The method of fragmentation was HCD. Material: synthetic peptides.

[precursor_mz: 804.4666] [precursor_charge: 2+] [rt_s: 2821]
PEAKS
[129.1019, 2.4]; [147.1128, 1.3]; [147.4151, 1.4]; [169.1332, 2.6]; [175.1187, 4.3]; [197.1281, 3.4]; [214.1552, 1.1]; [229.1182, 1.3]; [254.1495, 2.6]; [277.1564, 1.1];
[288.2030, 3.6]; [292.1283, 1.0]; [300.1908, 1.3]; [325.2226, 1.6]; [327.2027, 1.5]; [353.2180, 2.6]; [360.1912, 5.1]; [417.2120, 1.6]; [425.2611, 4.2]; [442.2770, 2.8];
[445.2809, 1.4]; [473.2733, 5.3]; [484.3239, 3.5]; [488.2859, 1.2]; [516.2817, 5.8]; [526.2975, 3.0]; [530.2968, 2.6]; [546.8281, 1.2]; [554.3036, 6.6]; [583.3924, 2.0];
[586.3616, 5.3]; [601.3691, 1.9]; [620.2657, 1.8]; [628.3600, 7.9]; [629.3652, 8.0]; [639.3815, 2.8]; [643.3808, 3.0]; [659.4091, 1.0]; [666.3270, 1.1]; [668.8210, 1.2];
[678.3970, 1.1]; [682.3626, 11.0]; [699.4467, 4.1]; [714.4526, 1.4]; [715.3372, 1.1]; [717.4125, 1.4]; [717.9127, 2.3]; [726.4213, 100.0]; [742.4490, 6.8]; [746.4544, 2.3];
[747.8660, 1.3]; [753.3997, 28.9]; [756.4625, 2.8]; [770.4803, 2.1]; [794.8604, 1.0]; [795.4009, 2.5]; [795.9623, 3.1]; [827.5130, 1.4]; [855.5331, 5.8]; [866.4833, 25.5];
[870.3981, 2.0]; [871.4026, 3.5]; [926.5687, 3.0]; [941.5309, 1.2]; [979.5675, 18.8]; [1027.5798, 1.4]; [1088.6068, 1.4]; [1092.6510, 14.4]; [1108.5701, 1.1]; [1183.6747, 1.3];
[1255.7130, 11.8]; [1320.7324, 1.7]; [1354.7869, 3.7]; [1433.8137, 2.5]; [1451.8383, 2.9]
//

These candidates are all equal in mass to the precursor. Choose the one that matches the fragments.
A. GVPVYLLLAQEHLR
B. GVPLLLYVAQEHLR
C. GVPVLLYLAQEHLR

The answer is GVPVYLLLAQEHLR, option A.

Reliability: secure
Ion assignments:
* 175.1187 = y1
* 288.2030 = y2
* 425.2611 = y3
* 554.3036 = y4
* 682.3626 = y5
* 753.3997 = y6
* 866.4833 = y7
* 979.5675 = y8
* 1092.6510 = y9
* 546.8281 = y9^2
* 1255.7130 = y10
* 628.3600 = y10^2
* 1354.7869 = y11
* 1451.8383 = y12
* 726.4213 = y12^2
* 254.1495 = b3
* 353.2180 = b4
* 516.2817 = b5
* 629.3652 = b6
* 742.4490 = b7
* 855.5331 = b8
* 926.5687 = b9
* 1183.6747 = b11
* 1320.7324 = b12
* 1433.8137 = b13
* 717.4125 = b13^2
* 717.9127 = y12-NH3^2
* 129.1019 = a2
* 325.2226 = a4
* 488.2859 = a5
* 601.3691 = a6
* 714.4526 = a7
* 169.1332 = int. VP-CO
* 197.1281 = int. VP
* 277.1564 = int. YL
* 360.1912 = int. PVY
* 473.2733 = int. PVYL
* 586.3616 = int. PVYLL
* 699.4467 = int. PVYLLL